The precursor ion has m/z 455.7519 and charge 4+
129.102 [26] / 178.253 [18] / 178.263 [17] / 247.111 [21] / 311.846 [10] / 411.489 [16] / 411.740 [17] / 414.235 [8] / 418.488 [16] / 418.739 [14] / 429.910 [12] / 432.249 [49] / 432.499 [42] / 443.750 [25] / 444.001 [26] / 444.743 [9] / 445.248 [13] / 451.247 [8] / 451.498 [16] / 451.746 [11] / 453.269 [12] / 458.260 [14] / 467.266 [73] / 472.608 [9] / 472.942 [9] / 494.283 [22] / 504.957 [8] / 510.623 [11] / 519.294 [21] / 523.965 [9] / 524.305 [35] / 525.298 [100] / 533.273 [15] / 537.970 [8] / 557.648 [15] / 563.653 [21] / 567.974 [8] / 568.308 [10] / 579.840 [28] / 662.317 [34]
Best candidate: TGYRVRVTPKEKTGPM - 90%
Modified residues: none; Monoisotopic mass: 1818.9774 Da; Intensity explained: 45%; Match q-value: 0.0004; Observed mass: 1818.978 Da
Peak identities: 525.298 b14(3+); 467.266 b8(2+); 662.317 y6; 579.840 b10(2+); 247.111 y2; 451.498 parent-17(4+); 557.648 b15(3+); 533.273 y5; 458.260 b8-18(2+); 429.910 b11(3+); 451.746 parent-17(4+) isotope; 311.846 b8(3+); 472.942 b12(3+) isotope; 472.608 b12(3+); 451.247 parent-18(4+)

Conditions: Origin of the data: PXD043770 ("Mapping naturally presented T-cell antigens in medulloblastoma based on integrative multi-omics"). Organism: Homo sapiens. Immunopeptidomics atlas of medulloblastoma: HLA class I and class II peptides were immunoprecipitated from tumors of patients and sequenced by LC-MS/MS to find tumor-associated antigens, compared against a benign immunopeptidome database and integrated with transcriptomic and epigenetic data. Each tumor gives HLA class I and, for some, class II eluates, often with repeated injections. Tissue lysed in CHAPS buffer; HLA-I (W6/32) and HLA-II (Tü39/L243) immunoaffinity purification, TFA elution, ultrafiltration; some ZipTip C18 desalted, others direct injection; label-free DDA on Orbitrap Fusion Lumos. Sample conditions: material: brain tumor tissue; clinical group: medulloblastoma; extract: HLA class II immunoprecipitation (Tü39 and L243). Which protease was used? None; the peptides were measured undigested. These are HCD spectra acquired on Orbitrap Fusion Lumos.